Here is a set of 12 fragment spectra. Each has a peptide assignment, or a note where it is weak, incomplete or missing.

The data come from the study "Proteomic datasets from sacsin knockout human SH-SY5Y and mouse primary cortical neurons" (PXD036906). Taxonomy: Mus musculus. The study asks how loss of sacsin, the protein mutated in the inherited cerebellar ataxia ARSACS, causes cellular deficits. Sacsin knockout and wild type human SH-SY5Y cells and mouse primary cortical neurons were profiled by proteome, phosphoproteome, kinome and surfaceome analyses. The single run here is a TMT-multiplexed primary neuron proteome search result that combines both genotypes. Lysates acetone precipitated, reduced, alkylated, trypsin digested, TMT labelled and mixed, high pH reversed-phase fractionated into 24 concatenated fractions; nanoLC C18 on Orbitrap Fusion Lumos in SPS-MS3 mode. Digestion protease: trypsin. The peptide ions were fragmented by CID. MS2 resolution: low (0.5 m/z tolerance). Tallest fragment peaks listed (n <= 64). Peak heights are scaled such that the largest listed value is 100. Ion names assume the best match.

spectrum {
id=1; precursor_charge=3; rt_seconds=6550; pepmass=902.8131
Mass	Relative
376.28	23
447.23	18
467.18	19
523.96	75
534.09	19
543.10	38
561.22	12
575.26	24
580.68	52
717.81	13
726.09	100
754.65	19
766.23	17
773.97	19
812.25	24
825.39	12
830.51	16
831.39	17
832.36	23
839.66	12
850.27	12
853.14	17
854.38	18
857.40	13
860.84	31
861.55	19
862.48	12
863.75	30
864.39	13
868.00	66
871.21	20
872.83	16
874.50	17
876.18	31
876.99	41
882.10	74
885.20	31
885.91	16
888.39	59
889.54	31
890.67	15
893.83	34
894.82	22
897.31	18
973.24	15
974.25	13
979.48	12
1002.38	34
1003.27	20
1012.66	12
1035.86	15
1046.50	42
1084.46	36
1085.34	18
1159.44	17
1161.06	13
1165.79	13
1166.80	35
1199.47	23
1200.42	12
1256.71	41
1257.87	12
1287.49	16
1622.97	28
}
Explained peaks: y1 +K[TMT6plex] at 376.28, y2 +A at 447.23, y3 +Q at 575.26, y6 +NAQ at 888.39, y8 +PV at 1084.46, y9 +D at 1199.47, y10 +G at 1256.71, y13^2+ +LQY at 831.39, b7 at 1046.50, b8 +L at 1159.44, b9 +Q at 1287.49, b10^2+ +Y at 726.09, b11^2+ +G at 754.65, b12^2+ +D at 812.25, b13^2+ +P at 860.84, b16^2+ +VNA at 1002.38, y6 isotope at 889.54, y8 isotope at 1085.34, y9 isotope at 1200.42, y10 isotope at 1257.87
Leading candidate: [TMT6plex]-NN[Deamidated]QFQALLQYGDPVNAQQAK[TMT6plex] (prob. 55%); [TMT6plex]-N[Deamidated]NQFQALLQYGDPVNAQQAK[TMT6plex] (prob. 25%); [TMT6plex]-NNQ[Deamidated]FQALLQYGDPVNAQQAK[TMT6plex] (prob. 5%); [TMT6plex]-NNQFQ[Deamidated]ALLQYGDPVNAQQAK[TMT6plex] (prob. 5%)
Protein: Polypyrimidine tract-binding protein 2 (Ptbp2, Q91Z31); Position in protein: 216-235

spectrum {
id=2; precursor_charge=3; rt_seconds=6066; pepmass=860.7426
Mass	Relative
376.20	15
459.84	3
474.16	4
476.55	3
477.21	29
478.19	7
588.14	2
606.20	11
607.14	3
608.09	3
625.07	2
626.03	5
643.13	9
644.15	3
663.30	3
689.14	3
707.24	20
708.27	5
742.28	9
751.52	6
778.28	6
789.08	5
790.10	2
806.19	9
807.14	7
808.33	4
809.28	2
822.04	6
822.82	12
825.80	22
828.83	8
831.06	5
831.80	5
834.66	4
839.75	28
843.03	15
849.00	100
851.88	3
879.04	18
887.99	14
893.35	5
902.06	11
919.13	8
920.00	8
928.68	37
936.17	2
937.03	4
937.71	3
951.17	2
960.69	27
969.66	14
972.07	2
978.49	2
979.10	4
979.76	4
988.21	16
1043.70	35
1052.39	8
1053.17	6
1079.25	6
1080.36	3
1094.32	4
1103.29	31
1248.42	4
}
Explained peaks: y1 +K[TMT6plex] at 376.20, y2 +T at 477.21, y3 +E at 606.20, y4 +T at 707.24, y5 +A at 778.28, y14^2+ at 887.99, y15^2+ +Y at 969.66, b5 at 643.13, b6 +Y at 806.19, b8 +LC[Carbamidomethyl] at 1079.25, b13^2+ at 822.82, b15^2+ +GT at 902.06, b17^2+ +AT at 988.21, b18^2+ +E at 1052.39, b19^2+ +T at 1103.29, y12-H2O^2+ at 742.28, b18-H2O^2+ at 1043.70, b16-H2O^2+ or b16-NH3^2+ at 928.68, y2 isotope at 478.19, y3 isotope at 607.14, b5 isotope at 644.15, y4 isotope at 708.27, b8 isotope at 1080.36
Leading candidate: QWNTLYLC[Carbamidomethyl]GTDEYGTATETK[TMT6plex] (prob. 99%)
Monoisotopic mass: 2579.2053 Da; Matched intensity: 47%; Protein: Methionine--tRNA ligase, cytoplasmic (Mars1, Q68FL6); Position in protein: 304-323

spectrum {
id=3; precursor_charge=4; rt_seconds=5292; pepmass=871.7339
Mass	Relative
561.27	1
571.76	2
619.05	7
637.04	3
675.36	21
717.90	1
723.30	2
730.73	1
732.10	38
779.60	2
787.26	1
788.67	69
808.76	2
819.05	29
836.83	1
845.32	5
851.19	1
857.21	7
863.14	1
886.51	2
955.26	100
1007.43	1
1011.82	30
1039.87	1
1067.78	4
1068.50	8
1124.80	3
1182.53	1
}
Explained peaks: y15^2+ at 857.21, y17^2+ +PV at 955.26, y17^3+ at 637.04, y18^2+ +L at 1011.82, y19^2+ +I at 1068.50, y20^2+ +L at 1124.80, b10^2+ at 619.05, b11^2+ +L at 675.36, b12^2+ +I at 732.10, b13^2+ or y21^3+ at 788.67
Leading candidate: [TMT6plex]-HIAQLAGNSDLILPVPAFNVIN[Deamidated]GGSHAGNK[TMT6plex] (prob. 50%); [TMT6plex]-HIAQLAGNSDLILPVPAFNVINGGSHAGN[Deamidated]K[TMT6plex] (prob. 20%); [TMT6plex]-HIAQLAGNSDLILPVPAFN[Deamidated]VINGGSHAGNK[TMT6plex] (prob. 10%)
Protein: Gamma-enolase (Eno2, P17183); Position in protein: 133-162

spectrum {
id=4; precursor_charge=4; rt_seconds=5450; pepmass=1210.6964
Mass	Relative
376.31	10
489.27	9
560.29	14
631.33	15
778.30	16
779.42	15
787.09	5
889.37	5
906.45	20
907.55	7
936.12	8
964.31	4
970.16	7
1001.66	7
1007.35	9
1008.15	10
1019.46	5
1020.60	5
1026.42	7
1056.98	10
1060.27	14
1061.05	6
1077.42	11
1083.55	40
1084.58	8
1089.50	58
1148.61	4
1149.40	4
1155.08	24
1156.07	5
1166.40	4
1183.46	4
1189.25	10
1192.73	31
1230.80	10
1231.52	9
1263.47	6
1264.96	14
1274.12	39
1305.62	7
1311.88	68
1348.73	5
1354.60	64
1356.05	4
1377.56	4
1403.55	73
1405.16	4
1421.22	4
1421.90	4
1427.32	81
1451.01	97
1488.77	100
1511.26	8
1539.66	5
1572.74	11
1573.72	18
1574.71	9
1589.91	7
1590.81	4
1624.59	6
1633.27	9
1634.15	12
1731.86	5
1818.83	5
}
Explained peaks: y1 +K[TMT6plex] at 376.31, y2 +L at 489.27, y3 +A at 560.29, y4 +A at 631.33, y5 +F at 778.30, y6 +Q at 906.45, y7 +I at 1019.46, y8 +E at 1148.61, y9 +D at 1263.47, y12 +PVL at 1572.74, y12^2+ at 787.09, y29^3+ at 1189.25, b20^2+ at 1403.55, b20^3+ at 936.12, b22^3+ +TI at 1007.35, b23^3+ +G at 1026.42, b24^3+ +T at 1060.27, b25^2+ +S at 1633.27, y6-NH3 at 889.37, y18-H2O^2+ or b13^2+ at 1056.98, y6 isotope at 907.55
Leading candidate: [TMT6plex]-ITSK[TMT6plex]PQGTNQIQK[TMT6plex]PTPSPDVTIGTSPVLDEIQFAALK[TMT6plex] with an M+3 precursor (prob. 40%); [TMT6plex]-ITSK[TMT6plex]PQGTN[Deamidated]QIQK[TMT6plex]PTPSPDVTIGTSPVLDEIQFAALK[TMT6plex] with an M+2 precursor (prob. 30%); [TMT6plex]-ITSK[TMT6plex]PQGTNQ[Deamidated]IQK[TMT6plex]PTPSPDVTIGTSPVLDEIQFAALK[TMT6plex] with an M+2 precursor (prob. 5%); [TMT6plex]-ITSK[TMT6plex]PQ[Deamidated]GTNQIQK[TMT6plex]PTPSPDVTIGTSPVLDEIQFAALK[TMT6plex] with an M+2 precursor (prob. 5%)

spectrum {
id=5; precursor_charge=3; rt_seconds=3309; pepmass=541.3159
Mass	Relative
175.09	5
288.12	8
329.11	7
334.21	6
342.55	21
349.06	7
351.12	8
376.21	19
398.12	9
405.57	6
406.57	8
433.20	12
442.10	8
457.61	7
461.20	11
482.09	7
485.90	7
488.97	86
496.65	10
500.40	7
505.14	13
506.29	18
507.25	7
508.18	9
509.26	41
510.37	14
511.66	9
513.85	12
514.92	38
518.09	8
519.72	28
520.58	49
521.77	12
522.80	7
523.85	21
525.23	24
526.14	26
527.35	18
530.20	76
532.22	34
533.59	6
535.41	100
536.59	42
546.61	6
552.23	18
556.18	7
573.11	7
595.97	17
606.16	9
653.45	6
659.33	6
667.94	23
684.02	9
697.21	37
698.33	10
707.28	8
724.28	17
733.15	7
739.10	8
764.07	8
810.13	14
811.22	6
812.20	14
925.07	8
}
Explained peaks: y2 +IR at 288.12, y3 +H[Carbamidomethyl] at 482.09, y4 +N at 595.97, y5 +T at 697.21, y5^2+ at 349.06, y6 +L at 810.13, y6^2+ at 405.57, y8^2+ +QQ at 533.59, b1 +[TMT6plex]-V at 329.11, b2 +L at 442.10, b3 +N at 556.18, b4 +Q at 684.02, b5 +Q at 812.20, b5^2+ at 406.57, b7^2+ +LT at 513.85, b9^2+ +NH[Carbamidomethyl] at 667.94, b10^2+ +I at 724.28, prec-H2O^3+ at 535.41, y5 isotope at 698.33, y6 isotope at 811.22
Leading candidate: [TMT6plex]-VLNQQLTNH[Carbamidomethyl]IR (prob. 90%)
Monoisotopic mass: 1620.9263 Da; Matched intensity: 29%

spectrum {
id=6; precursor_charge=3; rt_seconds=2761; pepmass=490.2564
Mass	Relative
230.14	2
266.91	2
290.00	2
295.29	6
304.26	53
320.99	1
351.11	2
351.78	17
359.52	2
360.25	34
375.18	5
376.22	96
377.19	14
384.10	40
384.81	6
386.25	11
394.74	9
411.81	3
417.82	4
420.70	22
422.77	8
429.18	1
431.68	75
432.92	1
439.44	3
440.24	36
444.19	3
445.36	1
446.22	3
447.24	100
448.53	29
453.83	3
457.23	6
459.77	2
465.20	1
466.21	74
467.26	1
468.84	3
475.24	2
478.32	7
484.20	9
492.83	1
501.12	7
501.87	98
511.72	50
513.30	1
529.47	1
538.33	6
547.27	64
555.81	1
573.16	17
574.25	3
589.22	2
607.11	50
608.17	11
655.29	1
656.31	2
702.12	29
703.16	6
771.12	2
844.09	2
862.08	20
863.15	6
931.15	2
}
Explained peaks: y1 +K[TMT6plex] at 376.22, y2 +A at 447.24, y3 +C[Carbamidomethyl] at 607.11, y3^2+ at 304.26, y4^2+ +C[Carbamidomethyl] at 384.10, y5^2+ +E at 448.53, b2 +[TMT6plex]-TL at 444.19, b3 +E at 573.16, b4 +E at 702.12, b4^2+ at 351.78, b5 +C[Carbamidomethyl] at 862.08, b5^2+ at 431.68, b6^2+ +C[Carbamidomethyl] at 511.72, b7^2+ +A at 547.27, prec-H2O^3+ at 484.20, y1 isotope at 377.19, b3 isotope at 574.25, y3 isotope at 608.17, b4 isotope at 703.16, b5 isotope at 863.15
Leading candidate: [TMT6plex]-TLEEC[Carbamidomethyl]C[Carbamidomethyl]AK[TMT6plex] (prob. 99%)
Monoisotopic mass: 1467.7467 Da; Matched intensity: 64%; Protein: Albumin (ALB, P02769); Position in protein: 379-386

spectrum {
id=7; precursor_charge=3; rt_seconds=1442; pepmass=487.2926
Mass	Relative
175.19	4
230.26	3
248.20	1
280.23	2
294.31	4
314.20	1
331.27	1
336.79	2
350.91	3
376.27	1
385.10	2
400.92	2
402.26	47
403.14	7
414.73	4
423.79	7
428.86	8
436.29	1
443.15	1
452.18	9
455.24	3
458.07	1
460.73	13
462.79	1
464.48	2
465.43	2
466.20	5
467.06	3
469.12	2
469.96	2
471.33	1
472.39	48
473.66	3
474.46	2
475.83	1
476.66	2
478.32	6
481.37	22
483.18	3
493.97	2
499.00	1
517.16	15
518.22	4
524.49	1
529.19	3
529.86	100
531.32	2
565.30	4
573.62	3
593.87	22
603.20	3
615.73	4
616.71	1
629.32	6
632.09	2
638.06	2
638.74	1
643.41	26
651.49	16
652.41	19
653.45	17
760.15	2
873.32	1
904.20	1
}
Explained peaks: y1 +R at 175.19, y4 +AGV at 402.26, y5 +D at 517.16, b1^2+ +[TMT6plex]-K[TMT6plex] at 294.31, b2^2+ +I at 350.91, b4^2+ +QN[Deamidated] at 472.39, b5^2+ +D at 529.86, b6^2+ +A at 565.30, b7^2+ +G at 593.87, b8^2+ +V at 643.41, prec-H2O^3+ at 481.37, y4 isotope at 403.14, y5 isotope at 518.22
Leading candidate: [TMT6plex]-K[TMT6plex]IQN[Deamidated]DAGVR (prob. 99%)
Monoisotopic mass: 1458.8560 Da; Matched intensity: 62%

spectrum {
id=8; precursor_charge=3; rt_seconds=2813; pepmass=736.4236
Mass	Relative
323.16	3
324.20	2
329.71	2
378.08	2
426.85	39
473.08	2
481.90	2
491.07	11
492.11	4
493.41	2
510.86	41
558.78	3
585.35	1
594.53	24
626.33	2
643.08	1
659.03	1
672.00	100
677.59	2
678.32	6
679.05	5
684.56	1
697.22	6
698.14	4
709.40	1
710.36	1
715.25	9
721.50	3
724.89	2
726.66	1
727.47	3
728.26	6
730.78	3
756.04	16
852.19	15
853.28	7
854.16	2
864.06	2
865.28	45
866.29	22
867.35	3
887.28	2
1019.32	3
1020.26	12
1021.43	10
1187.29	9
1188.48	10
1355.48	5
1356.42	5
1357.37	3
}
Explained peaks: y4^2+ at 329.71, y6^2+ +PP at 426.85, y8 +PA at 1020.26, y8^2+ at 510.86, y10 +PA at 1188.48, y12^2+ +PG at 672.00, y14^2+ +PA at 756.04, b5 at 697.22, b7 +PA at 865.28, b9 +PG at 1019.32, b10^2+ +P at 558.78, b11 +A at 1187.29, b13 +PA at 1355.48, b13^2+ at 678.32, b5-H2O at 679.05, y10^2+ or b11^2+ at 594.53, y6 or b17^2+ at 852.19, b7 isotope at 866.29, b13 isotope at 1356.42
Leading candidate: [TMT6plex]-EAPVAPAPGPAPAPPPGQK[TMT6plex] (prob. 90%)
Monoisotopic mass: 2206.2516 Da; Matched intensity: 79%; Protein: Protein bassoon (Bsn, O88737); Position in protein: 2325-2343

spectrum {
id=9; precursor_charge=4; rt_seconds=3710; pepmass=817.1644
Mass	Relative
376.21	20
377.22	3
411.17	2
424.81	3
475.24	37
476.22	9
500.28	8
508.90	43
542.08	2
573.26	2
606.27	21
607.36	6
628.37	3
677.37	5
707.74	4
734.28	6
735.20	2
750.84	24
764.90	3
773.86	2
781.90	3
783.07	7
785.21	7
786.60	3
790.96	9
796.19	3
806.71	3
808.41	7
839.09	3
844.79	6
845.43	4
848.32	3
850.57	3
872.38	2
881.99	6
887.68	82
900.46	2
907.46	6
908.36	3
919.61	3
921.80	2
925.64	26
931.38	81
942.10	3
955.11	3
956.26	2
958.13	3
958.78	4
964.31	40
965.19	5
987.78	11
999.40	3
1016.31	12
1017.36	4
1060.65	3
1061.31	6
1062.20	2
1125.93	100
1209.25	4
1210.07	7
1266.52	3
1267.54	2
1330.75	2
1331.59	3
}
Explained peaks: y1 +K[TMT6plex] at 376.21, y2 +V at 475.24, y3 +M at 606.27, y4 +Q at 734.28, y5 +N at 848.32, y7 +PA at 1016.31, y7^2+ at 508.90, y8^2+ +E at 573.26, b10^2+ at 707.74, b14^2+ at 907.46, b15^2+ +C[Carbamidomethyl] at 987.78, b17^2+ +FE at 1125.93, b20^2+ +PAN at 1266.52, y7-NH3 at 999.40, y1 isotope at 377.22, y2 isotope at 476.22, y3 isotope at 607.36, y4 isotope at 735.20
Leading candidate: [TMT6plex]-AYH[Carbamidomethyl]EQLSVAEITNAC[Carbamidomethyl]FEPANQMVK[TMT6plex] (prob. 60%)

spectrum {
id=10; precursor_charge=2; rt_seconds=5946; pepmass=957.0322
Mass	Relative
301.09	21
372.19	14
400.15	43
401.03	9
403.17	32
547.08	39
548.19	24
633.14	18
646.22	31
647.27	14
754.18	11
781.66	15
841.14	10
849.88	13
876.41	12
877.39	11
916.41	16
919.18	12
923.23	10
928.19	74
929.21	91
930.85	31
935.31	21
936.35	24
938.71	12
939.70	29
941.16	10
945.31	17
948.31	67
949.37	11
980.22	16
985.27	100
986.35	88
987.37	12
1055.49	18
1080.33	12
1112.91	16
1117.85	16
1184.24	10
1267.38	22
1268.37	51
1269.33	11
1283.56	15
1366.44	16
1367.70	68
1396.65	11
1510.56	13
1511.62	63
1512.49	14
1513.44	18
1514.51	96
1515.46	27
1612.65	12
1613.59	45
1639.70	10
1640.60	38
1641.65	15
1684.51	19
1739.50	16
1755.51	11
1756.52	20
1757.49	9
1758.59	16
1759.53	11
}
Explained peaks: y3 +EVR at 403.17, y8 at 928.19, y11 +D[Dehydrated]LE at 1267.38, y12 +V at 1366.44, y13 +F at 1513.44, y14 +V at 1612.65, b1 +[TMT6plex]-A at 301.09, b2 +V at 400.15, b3 +F at 547.08, b4 +V at 646.22, b7 +D[Dehydrated]LE at 985.27, b12 at 1510.56, b13 +E at 1639.70, a2 at 372.19, prec-H2O^2+ at 948.31, b2 isotope at 401.03, b4 isotope at 647.27
Leading candidate: [TMT6plex]-AVFVD[Dehydrated]LEPTVIDEVR (prob. 75%); [TMT6plex]-AVFVDLE[Dehydrated]PTVIDEVR (prob. 15%)

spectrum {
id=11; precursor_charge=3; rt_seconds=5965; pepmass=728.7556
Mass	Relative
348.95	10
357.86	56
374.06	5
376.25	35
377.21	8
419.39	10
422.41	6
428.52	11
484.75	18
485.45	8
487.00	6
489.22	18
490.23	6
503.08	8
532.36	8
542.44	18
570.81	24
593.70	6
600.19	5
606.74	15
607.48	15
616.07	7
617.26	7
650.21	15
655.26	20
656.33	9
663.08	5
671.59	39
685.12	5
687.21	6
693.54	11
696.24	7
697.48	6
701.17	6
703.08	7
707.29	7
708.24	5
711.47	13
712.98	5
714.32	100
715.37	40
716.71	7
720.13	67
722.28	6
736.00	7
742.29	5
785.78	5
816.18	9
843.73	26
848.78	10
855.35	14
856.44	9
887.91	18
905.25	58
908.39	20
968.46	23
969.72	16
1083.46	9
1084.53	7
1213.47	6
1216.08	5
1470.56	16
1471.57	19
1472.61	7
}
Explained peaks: y1 +K[TMT6plex] at 376.25, y2 +L at 489.22, y4 +PQ at 714.32, y4^2+ at 357.86, y5^2+ +E at 422.41, b5 at 655.26, b6 +S at 742.29, b7 +L at 855.35, b8 +L at 968.46, b8^2+ at 484.75, b10^2+ +DE at 606.74, b11^2+ +E at 671.59, b12 +E at 1470.56, b12^2+ at 736.00, b14^2+ +PQ at 848.78, b15^2+ +L at 905.25, y4-H2O at 696.24, b9^2+ or b4 at 542.44, b9 or y7-H2O at 1083.46, y1 isotope at 377.21, y2 isotope at 490.23, b5 isotope at 656.33, y4 isotope at 715.37, b7 isotope at 856.44, b12 isotope at 1471.57
Leading candidate: [TMT6plex]-AAGIISLLDEEEPQLK[TMT6plex] (prob. 99%)
Monoisotopic mass: 2183.2455 Da; Matched intensity: 58%; Protein: 26S proteasome non-ATPase regulatory subunit 1 (Psmd1, Q3TXS7); Position in protein: 5-20

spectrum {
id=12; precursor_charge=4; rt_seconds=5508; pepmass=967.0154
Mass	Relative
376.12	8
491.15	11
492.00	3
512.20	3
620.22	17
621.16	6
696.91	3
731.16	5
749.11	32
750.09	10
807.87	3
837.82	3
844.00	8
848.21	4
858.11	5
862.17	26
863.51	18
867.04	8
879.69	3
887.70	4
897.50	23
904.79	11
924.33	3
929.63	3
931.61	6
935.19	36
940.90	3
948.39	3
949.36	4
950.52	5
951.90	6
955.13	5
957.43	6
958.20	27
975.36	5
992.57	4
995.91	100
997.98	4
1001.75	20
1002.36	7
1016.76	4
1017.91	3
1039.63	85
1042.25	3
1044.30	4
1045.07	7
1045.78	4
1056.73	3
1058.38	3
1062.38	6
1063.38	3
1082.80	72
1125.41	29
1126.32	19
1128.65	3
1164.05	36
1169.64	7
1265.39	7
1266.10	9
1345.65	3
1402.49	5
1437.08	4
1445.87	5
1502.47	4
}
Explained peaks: y1 +K[TMT6plex] at 376.12, y2 +D at 491.15, y3 +E at 620.22, y4 +E at 749.11, y5 +L at 862.17, y6 +I at 975.36, y7 +S at 1062.38, b4^2+ at 512.20, b9^2+ at 807.87, b18^3+ at 844.00, b20^3+ +C[Carbamidomethyl]L at 935.19, b22^3+ +SI at 1001.75, y4-H2O at 731.16, y6-H2O at 957.43, y25^3+ or b23^3+ at 1039.63, y18^2+ or b25^3+ at 1125.41, y2 isotope at 492.00, y3 isotope at 621.16, y4 isotope at 750.09, y7 isotope at 1063.38
Leading candidate: [TMT6plex]-C[Carbamidomethyl]K[TMT6plex]FEPPLFHPNVYPSGTVC[Carbamidomethyl]LSILEEDK[TMT6plex] with an M+1 precursor (prob. 70%); [TMT6plex]-C[Carbamidomethyl]K[TMT6plex]FEPPLFHPN[Deamidated]VYPSGTVC[Carbamidomethyl]LSILEEDK[TMT6plex] (prob. 15%)
Protein: SUMO-conjugating enzyme UBC9 (Ube2i, P63280); Position in protein: 75-101